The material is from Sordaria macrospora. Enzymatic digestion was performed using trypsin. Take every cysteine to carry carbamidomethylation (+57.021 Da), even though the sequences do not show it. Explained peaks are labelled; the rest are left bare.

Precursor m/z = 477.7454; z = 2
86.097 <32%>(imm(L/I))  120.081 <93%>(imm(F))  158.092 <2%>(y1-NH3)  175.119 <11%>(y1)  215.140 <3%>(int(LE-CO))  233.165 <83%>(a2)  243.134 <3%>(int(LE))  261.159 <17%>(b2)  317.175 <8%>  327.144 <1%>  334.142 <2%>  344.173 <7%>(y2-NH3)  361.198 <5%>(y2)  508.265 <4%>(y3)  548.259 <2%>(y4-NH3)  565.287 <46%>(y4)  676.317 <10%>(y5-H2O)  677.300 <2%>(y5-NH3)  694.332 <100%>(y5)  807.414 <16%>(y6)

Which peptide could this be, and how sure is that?
FLEGFWR
Probability correct: 0.99
Could also be: none

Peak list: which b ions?
b2.

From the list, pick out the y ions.
y1, y2, y3, y4, y5 and y6.